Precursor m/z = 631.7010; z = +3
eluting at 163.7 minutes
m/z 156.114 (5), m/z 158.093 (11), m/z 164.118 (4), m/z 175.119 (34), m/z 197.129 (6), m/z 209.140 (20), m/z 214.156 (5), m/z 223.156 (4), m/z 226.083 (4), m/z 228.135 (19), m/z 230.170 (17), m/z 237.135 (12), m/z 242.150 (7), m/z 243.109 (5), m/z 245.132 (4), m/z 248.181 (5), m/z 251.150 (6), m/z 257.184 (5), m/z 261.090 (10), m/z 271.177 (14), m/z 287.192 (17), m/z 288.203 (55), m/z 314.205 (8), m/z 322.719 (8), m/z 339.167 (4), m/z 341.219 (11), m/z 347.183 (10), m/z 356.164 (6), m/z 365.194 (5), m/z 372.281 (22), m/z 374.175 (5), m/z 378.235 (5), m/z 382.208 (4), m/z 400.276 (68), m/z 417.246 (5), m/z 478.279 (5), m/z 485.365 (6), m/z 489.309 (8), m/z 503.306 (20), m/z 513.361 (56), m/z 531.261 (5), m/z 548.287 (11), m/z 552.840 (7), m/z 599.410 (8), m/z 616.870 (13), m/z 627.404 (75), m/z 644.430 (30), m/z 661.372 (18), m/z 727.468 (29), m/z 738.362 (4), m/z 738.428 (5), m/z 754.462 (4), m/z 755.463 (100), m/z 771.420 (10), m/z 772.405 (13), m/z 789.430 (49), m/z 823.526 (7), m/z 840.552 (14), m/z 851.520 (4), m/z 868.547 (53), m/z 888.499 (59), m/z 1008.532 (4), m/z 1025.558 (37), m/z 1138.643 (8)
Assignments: 158.093 [y1-NH3] | 175.119 [y1] | 209.140 [internal-HV-CO] | 214.156 [internal-QL-CO] | 223.156 [internal-LH-CO] | 228.135 [internal-LN] | 230.170 [intact tag] | 237.135 [internal-HV] | 242.150 [internal-QL] | 243.109 [internal-NQ] | 245.132 [internal-LM] | 251.150 [internal-LH] | 261.090 [internal-ME] | 271.177 [y2-NH3] | 287.192 [b1] | 288.203 [y2] | 341.219 [internal-ILN] | 356.164 [internal-LME-H2O] | 365.194 [internal-HVQ] | 372.281 [a2] | 374.175 [internal-LME] | 400.276 [b2] | 417.246 [y3] | 478.279 [internal-QLHV] | 485.365 [a3] | 503.306 [b7(2+)] | 513.361 [b3] | 531.261 [y4-NH3] | 548.287 [y4] | 552.840 [b8(2+)] | 599.410 [a4] | 616.870 [b9(2+)] | 627.404 [b4] | 661.372 [y5] | 727.468 [a5] | 755.463 [b5] | 771.420 [y6-H2O] | 772.405 [y6-NH3] | 789.430 [y6] | 840.552 [a6] | 851.520 [b6-NH3] | 868.547 [b6] | 888.499 [y7] | 1008.532 [y8-NH3] | 1025.558 [y8] | 1138.643 [y9]
Possible sequences: {"(tmt)-GILNQLHVQLMELR": "confident"}
Mods: a TMT 6/10/11-plex tag on the N-terminus; Elemental formula: C81[13C]4H146N23[15N]O22S; Precursor error: -3.0 ppm; Explained intensity: 88%; Backbone bonds with an ion: 13 of 13; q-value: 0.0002; Protein: Extracellular sulfatase Sulf-1 (SULF1, Q8IWU6); Residues: 820-833; Neutral mass: 1892.081 Da; Order not fixed by the main ion series: none

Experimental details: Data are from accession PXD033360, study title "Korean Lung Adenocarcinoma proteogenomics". This sample is of Homo sapiens origin. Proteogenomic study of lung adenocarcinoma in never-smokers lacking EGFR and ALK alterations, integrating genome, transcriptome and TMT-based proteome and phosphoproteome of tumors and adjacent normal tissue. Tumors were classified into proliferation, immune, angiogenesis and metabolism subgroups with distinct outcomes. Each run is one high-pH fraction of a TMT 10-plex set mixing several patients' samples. Sample conditions: material: lung tissue; clinical group: never-smoker lung adenocarcinoma without EGFR or ALK alteration; extract: tryptic peptides, high-pH reversed-phase fraction, global proteome; fraction: 1. Proteins were proteolysed with trypsin. Fragmentation was carried out by HCD, with Q Exactive as the instrument.